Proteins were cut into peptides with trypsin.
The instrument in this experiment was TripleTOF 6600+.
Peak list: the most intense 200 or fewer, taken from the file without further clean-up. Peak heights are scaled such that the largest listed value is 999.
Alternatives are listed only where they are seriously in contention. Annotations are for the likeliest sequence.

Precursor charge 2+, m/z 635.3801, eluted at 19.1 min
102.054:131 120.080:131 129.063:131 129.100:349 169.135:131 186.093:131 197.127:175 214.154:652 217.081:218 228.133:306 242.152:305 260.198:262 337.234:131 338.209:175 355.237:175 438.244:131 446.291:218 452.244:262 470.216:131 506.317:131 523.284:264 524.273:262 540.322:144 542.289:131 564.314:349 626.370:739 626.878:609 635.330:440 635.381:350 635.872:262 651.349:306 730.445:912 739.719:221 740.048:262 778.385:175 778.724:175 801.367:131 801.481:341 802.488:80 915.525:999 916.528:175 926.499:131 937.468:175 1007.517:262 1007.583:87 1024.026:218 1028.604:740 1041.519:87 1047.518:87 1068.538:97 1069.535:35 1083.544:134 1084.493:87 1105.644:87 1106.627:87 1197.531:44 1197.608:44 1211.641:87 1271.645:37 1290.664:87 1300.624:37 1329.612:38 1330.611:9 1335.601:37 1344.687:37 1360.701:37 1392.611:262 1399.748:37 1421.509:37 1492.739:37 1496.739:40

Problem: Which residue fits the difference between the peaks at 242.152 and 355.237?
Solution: The spacing comes out at 113.085. That corresponds to leucine or isoleucine (L/I), residue mass 113.084.

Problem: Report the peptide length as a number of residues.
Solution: 12 residues.

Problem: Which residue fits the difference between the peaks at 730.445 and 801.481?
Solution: Delta = 71.036; match: alanine (A) (residue mass 71.037).

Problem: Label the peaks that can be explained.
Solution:
260.198 → y2 +IK
446.291 → y4 +SV
730.445 → y7 +GQV
801.481 → y8 +A
915.525 → y9 +N
1028.604 → y10 +L
242.152 → b2 +QI
355.237 → b3 +L
540.322 → b5 +NA
338.209 → b3-NH3
452.244 → b4-NH3
523.284 → b5-NH3
1105.644 → b11-H2O
1106.627 → b11-NH3
214.154 → a2
626.370 → precursor-H2O 2+
635.381 → precursor 2+
228.133 → int. LN
802.488 → y8 isotope
916.528 → y9 isotope

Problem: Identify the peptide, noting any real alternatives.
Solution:
* QILNAGQVSVIK 0.99

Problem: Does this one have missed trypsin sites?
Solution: No site was missed.

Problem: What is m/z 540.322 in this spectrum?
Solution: The annotation at m/z 540.322 is b5, which stands for the first 5 residues (QILNA), charge 1+.

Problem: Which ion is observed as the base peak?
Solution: m/z 915.525 is assigned as y9, that is, the last 9 residues (NAGQVSVIK), charge 1+.